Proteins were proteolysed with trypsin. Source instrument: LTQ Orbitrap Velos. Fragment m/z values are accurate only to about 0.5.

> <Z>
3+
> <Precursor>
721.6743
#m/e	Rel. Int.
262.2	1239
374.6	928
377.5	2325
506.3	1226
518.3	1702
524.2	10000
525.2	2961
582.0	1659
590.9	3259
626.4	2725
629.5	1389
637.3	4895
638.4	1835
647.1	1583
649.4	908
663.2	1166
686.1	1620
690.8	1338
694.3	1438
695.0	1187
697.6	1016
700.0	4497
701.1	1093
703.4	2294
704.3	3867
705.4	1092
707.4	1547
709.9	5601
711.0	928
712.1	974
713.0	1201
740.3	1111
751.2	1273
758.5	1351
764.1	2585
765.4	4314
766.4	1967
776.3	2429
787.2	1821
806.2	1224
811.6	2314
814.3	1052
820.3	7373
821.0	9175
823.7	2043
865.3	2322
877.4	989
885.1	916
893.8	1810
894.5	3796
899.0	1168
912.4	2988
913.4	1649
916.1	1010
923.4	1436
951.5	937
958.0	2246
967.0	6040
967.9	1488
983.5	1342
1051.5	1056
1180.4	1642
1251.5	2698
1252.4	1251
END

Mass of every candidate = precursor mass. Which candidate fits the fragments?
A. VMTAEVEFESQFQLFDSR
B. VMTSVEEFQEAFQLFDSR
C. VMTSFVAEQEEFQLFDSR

B.

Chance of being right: 0.99
Assigned peaks: 262.2 -> y2, 518.3 -> b5, 524.2 -> y4, 525.2 -> y4 M+1, 590.9 -> b10 2+, 626.4 -> b11 2+, 637.3 -> y5, 638.4 -> y5 M+1, 690.8 -> b12-H2O 2+, 694.3 -> y11 2+, 700.0 -> b12 2+, 764.1 -> b13 2+, 765.4 -> y6, 766.4 -> y6 M+1, 776.3 -> b7, 811.6 -> b14-H2O 2+, 820.3 -> b14 2+, 823.7 -> y13 2+, 885.1 -> b15-H2O 2+, 912.4 -> y7, 913.4 -> y7 M+1, 923.4 -> b8, 951.5 -> b16 2+, 967.0 -> y16 2+, 983.5 -> y8, 1051.5 -> b9, 1180.4 -> b10, 1251.5 -> b11, 1252.4 -> b11 M+1